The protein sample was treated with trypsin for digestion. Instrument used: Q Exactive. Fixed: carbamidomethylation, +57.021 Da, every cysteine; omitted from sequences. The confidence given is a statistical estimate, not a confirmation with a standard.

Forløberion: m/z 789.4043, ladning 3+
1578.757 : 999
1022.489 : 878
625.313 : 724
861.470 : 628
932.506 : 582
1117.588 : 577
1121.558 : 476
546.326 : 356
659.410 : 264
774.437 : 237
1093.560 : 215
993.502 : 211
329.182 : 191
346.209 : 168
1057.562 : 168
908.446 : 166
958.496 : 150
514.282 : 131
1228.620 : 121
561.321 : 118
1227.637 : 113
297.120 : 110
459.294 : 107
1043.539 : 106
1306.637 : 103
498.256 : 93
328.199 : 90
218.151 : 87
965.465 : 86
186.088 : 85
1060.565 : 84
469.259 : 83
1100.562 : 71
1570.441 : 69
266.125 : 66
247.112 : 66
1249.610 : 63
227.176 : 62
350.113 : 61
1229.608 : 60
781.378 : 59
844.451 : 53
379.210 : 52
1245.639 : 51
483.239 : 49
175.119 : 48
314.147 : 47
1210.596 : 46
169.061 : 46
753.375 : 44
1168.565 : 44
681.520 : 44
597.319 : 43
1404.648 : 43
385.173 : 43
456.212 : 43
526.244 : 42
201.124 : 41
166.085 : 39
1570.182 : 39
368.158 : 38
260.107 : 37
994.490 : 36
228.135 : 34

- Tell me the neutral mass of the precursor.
  2365.191 Da, i.e. (m/z − 1.00728) × 3.

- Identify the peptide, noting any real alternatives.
  VM[+15.9949]IHQPWGGVQGQASDISIQAK
Assignment confidence: 0.99

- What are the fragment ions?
  int QG = 186.088 | y2-NH3 = 201.124 | y2 = 218.151 | int VQ = 228.135 | b2 = 247.112 | int HQ = 266.125 | int QGQ = 314.147 | y3-H2O = 328.199 | y3-NH3 = 329.182 | y3 = 346.209 | y7-NH3++ = 379.210 | y4 = 459.294 | b8++ = 483.239 | int M[+15.9949]IHQ = 526.244 | y5 = 546.326 | a5 = 597.319 | b5 = 625.313 | y6 = 659.410 | b14++ = 753.375 | y7 = 774.437 | y8-NH3 = 844.451 | y8 = 861.470 | b7 = 908.446 | y9 = 932.506 | b9-CH4SO = 958.496 | b8 = 965.465 | a9 = 994.490 | b9 = 1022.489 | y10-NH3 = 1043.539 | b10-CH4SO = 1057.562 | y10 = 1060.565 | a10 = 1093.560 | y11-NH3 = 1100.562 | y11 = 1117.588 | b10 = 1121.558 | y12-H2O = 1227.637 | y12-NH3 = 1228.620 | y12 = 1245.639 | b11 = 1249.610 | b12 = 1306.637

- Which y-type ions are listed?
  y2, y3, y4, y5, y6, y7, y8, y9, y10, y11 and y12.